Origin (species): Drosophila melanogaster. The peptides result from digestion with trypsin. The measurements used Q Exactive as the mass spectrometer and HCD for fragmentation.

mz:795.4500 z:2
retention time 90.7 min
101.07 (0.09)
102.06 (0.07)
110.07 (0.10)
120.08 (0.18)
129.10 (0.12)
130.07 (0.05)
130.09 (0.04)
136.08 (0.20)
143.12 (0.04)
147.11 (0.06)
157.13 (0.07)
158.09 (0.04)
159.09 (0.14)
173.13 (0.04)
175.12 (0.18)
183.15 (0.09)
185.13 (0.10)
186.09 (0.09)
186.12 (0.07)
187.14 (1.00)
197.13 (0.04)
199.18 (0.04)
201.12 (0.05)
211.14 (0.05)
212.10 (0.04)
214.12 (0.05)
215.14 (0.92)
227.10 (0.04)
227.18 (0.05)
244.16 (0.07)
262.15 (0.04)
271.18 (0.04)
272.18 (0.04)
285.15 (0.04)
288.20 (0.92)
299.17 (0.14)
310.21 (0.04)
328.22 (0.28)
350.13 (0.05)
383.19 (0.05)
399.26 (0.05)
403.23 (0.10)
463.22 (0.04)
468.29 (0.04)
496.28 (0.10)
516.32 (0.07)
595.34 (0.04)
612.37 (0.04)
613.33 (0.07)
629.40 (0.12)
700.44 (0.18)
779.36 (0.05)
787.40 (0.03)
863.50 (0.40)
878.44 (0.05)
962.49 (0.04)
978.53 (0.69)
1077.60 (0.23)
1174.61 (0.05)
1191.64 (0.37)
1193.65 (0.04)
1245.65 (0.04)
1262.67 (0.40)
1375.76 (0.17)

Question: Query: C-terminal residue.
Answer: Arginine, R.

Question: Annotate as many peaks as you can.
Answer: 136.08 -> imm(Y), 157.13 -> internal LA-CO, 158.09 -> y1-NH3, 175.12 -> y1, 185.13 -> internal LA, 186.09 -> internal AN, 186.12 -> internal NV-CO, 187.14 -> a2, 197.13 -> b2-H2O, 199.18 -> internal LL-CO, 214.12 -> internal NV, 215.14 -> b2, 227.18 -> internal LL, 271.18 -> y2-NH3, 285.15 -> internal ANV, 288.20 -> y2, 299.17 -> internal LAN, 310.21 -> b3-H2O, 328.22 -> b3, 350.13 -> internal DYA, 399.26 -> b4, 403.23 -> y3, 463.22 -> internal DYAL, 496.28 -> b5-NH3, 516.32 -> y4, 595.34 -> b6-NH3, 612.37 -> b6, 629.40 -> y5, 700.44 -> y6, 863.50 -> y7, 978.53 -> y8, 1077.60 -> y9, 1174.61 -> y10-NH3, 1191.64 -> y10, 1245.65 -> y11-NH3, 1262.67 -> y11, 1375.76 -> y12

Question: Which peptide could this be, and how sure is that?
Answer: TLLANVDYALLDLR (prob. 99%)